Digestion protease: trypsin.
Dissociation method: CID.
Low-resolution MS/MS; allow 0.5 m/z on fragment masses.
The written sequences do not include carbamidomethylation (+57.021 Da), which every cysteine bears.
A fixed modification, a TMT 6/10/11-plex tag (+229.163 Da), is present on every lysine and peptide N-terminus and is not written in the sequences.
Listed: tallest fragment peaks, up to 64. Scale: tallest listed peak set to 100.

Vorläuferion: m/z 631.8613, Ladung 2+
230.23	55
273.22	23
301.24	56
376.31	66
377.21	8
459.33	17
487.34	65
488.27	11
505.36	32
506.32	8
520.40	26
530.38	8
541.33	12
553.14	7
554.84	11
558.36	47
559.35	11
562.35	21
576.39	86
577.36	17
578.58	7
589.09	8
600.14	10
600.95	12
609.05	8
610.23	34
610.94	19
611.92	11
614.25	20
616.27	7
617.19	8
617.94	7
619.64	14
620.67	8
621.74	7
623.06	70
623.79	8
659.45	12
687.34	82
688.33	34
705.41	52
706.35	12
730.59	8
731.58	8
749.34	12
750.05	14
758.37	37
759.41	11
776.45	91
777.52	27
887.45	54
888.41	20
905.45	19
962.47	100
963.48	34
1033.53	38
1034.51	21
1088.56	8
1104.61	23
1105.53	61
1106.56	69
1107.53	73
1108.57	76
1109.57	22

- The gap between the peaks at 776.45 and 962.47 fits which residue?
  The interval measures 186.02 and matches tryptophan (W), residue mass 186.08.

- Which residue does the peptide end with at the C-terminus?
  Lysine, symbol K.

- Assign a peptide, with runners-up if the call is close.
  AWAEAEK [0.99]

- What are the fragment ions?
  a1 (273.22) | b1 (301.24) | y1 (376.31) | y1 M+1 (377.21) | a2 (459.33) | b2 (487.34) | y2 (505.36) | y2 M+1 (506.32) | a3 (530.38) | b3-NH3 (541.33) | b3 (558.36) | y3 (576.39) | y3 M+1 (577.36) | prec-H2O²⁺ (623.06) | b4 (687.34) | b4 M+1 (688.33) | y4 (705.41) | y4 M+1 (706.35) | b5 (758.37) | y5 (776.45) | y5 M+1 (777.52) | b6 (887.45) | b6 M+1 (888.41) | y6 (962.47) | y6 M+1 (963.48)